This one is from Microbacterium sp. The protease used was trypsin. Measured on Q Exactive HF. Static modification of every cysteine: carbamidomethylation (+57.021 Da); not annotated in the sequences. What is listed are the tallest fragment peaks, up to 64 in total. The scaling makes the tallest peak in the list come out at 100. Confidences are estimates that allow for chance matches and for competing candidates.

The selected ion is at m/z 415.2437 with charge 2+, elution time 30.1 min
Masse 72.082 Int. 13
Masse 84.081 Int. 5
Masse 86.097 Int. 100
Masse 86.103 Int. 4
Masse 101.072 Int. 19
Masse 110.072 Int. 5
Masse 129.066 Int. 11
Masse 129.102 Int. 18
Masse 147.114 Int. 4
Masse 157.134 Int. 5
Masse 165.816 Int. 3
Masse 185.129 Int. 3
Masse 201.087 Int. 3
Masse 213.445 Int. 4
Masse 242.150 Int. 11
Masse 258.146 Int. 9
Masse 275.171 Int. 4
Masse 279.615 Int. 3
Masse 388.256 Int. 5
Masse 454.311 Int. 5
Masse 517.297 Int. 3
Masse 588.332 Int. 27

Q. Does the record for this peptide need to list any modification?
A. No modifications to list.

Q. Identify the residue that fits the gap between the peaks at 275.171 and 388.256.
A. A residue mass of 113.084, that of leucine or isoleucine (L/I), matches the observed gap of 113.085.

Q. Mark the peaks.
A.
imm. K-NH3 84.081
imm. L/I 86.097
a2 101.072
b2 129.066
y1-H2O 129.102
y1 147.114
internal-AI-CO 157.134
internal-AI 185.129
internal-AE 201.087
b3 242.150
y2-NH3 258.146
y2 275.171
y3 388.256
y4 517.297
y5 588.332

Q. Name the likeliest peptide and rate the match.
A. GAIAELQK, probability 99%